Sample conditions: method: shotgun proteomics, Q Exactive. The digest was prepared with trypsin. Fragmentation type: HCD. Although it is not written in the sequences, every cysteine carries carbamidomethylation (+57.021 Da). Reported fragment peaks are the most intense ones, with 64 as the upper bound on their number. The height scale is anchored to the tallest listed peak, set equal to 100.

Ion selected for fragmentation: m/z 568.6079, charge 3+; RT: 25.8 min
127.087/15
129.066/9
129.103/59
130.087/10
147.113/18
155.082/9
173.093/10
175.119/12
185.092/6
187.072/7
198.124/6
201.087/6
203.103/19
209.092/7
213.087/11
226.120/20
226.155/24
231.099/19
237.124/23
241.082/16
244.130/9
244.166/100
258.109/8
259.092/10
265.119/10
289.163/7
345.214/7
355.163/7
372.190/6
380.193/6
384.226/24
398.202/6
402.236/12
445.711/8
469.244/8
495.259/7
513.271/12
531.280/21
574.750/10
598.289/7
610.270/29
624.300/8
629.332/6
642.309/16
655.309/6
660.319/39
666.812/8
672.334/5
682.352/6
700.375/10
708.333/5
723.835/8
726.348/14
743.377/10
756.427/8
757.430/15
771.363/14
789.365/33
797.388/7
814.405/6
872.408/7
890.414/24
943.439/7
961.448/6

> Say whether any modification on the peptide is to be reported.
Yes (carbamylation on the N-terminus).

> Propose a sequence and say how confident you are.
[Carbamyl]-DKKAEGAATEEEGTPK - 99%

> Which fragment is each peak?
147.113 → y1
244.166 → y2
345.214 → y3
402.236 → y4
531.280 → y5
660.319 → y6
789.365 → y7
890.414 → y8
445.711 → y8++
961.448 → y9
672.334 → b6
743.377 → b7
372.190 → b7++
814.405 → b8
129.103 → y1-H2O
130.087 → y1-NH3
226.155 → y2-H2O
384.226 → y4-H2O
513.271 → y5-H2O
642.309 → y6-H2O
872.408 → y8-H2O
943.439 → y9-H2O
398.202 → b3-NH3
469.244 → b4-NH3
598.289 → b5-NH3
655.309 → b6-NH3
726.348 → b7-NH3
797.388 → b8-NH3
129.066 → GA internal
155.082 → AT-H2O internal
173.093 → AT internal
187.072 → EG internal
201.087 → AE internal
203.103 → TE-CO internal
213.087 → TE-H2O internal
226.120 → AAT-H2O internal
231.099 → TE internal
241.082 → EE-H2O internal
244.130 → AAT internal
258.109 → AEG internal
259.092 → EE internal

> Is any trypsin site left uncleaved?
n = 2; after K2 and K3.

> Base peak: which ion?
m/z 244.166 is y2: the last 2 residues (PK), charge 1+.